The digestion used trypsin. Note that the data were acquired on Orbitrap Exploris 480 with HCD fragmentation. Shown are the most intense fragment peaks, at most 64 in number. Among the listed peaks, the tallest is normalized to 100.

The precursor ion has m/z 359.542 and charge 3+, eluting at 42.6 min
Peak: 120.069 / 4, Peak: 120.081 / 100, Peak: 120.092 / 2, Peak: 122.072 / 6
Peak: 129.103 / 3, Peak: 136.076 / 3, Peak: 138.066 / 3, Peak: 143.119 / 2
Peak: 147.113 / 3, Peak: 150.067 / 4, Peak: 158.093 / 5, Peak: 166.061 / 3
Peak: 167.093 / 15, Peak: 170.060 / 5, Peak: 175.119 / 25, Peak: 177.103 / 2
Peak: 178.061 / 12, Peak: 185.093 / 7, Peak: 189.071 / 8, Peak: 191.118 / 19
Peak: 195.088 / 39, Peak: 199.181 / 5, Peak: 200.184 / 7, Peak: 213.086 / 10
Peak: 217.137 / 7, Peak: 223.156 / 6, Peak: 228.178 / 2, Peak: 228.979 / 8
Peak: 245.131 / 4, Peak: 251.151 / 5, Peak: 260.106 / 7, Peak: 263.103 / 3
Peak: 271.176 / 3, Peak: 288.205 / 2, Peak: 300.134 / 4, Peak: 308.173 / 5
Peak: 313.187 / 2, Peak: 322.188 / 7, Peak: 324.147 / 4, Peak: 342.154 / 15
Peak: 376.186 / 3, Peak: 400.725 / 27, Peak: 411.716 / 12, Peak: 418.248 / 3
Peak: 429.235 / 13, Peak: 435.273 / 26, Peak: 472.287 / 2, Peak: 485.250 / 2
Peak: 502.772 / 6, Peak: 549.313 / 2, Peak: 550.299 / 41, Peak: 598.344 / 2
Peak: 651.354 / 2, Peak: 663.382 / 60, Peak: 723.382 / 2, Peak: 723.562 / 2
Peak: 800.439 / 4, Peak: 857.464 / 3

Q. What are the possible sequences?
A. KSPLTDLFR [confident]

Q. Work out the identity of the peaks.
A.
y1 175.12
y2 322.19
y3 435.27
y4 550.30
b3 313.19
y1-NH3 158.09
y3-NH3 418.25
int(DLF) 376.19
imm F 120.08

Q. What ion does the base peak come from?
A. The peak at m/z 120.081 comes from imm F, that is, the immonium ion of phenylalanine.

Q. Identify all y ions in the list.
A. y1, y2, y3 and y4.

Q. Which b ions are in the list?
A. b3.

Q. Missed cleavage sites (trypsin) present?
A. 1 altogether: after K1.